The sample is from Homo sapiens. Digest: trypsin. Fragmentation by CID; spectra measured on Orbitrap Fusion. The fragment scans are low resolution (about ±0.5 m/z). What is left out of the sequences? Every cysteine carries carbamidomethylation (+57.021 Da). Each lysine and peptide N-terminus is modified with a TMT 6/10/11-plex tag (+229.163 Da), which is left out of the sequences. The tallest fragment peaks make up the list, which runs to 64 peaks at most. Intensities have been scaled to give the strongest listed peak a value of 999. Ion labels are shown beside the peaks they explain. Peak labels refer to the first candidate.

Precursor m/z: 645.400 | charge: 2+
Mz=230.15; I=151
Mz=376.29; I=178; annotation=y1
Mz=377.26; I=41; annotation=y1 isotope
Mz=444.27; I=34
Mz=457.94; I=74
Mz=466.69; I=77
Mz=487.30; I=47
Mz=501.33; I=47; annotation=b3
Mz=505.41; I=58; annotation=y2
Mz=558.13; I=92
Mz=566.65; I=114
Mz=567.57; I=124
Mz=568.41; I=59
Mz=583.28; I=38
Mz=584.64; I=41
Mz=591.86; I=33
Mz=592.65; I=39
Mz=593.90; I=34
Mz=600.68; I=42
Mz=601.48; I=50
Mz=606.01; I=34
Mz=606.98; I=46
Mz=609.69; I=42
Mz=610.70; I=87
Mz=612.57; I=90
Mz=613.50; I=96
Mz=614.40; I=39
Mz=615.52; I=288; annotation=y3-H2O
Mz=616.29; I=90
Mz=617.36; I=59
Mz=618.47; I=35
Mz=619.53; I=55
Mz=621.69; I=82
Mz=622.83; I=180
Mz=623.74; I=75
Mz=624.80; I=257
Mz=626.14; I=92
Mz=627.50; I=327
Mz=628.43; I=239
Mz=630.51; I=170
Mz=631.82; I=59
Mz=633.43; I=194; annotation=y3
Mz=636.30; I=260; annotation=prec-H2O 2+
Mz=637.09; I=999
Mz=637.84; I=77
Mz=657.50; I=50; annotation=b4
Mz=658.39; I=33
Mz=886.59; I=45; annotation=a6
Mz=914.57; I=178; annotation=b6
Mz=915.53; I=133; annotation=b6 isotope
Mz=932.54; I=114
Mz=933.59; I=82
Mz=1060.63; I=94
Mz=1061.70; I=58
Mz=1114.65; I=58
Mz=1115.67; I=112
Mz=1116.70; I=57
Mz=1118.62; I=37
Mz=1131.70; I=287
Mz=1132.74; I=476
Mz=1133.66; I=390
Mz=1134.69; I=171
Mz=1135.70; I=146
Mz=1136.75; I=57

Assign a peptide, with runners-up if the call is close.
SALRQEK
Estimated confidence: 95%

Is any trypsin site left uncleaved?
Missed after R4; count 1.

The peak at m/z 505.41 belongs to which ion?
Peak m/z 505.41 -> y2: the last 2 residues (EK), charge 1+.

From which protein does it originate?
Catenin delta-1 (CTNND1, O60716), residues 704 to 710.

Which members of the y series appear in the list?
y1, y2 and y3.